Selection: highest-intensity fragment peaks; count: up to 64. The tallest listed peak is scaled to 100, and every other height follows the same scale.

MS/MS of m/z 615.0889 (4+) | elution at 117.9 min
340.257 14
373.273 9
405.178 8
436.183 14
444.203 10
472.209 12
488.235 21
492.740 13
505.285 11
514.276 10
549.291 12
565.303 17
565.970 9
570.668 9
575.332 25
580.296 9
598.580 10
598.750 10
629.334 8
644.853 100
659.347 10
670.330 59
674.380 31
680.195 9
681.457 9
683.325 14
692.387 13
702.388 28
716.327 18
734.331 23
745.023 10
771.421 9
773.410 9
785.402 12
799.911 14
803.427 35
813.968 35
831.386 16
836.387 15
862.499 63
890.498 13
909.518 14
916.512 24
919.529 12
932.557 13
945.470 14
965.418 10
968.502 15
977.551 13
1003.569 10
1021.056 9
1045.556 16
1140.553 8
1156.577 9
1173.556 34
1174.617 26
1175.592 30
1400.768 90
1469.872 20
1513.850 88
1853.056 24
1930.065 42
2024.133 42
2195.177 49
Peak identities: 674.380 = y5 | 803.427 = y6 | 916.512 = y7 | 1045.556 = y8 | 1174.617 = y9 | 1400.768 = y11 | 1513.850 = y12 | 505.285 = y12+++ | 813.968 = y13++ | 862.499 = y14++ | 575.332 = y14+++ | 1853.056 = y15 | 977.551 = y16++ | 1021.056 = y17++ | 2195.177 = y19 | 734.331 = b7 | 831.386 = b8 | 514.276 = y8-H2O++ | 1156.577 = y9-H2O | 692.387 = y11-NH3++ | 716.327 = b7-H2O | 340.257 = int(LLL)
Match: VYGPSTEPLLLLEEIEKENKR (99%)
Mods: none
Mass error: +4.2 ppm
Matched intensity: 46%
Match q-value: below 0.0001
Protein match: NEDD4-binding protein 1 (N4BP1, O75113)
Neutral mass: 2456.326 Da

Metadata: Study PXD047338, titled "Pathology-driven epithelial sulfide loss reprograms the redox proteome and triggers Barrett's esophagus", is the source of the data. Sample species: Homo sapiens. Experimental condition: material: esophageal biopsy. Enzyme used for proteolysis: trypsin. The instrument was timsTOF Pro 2.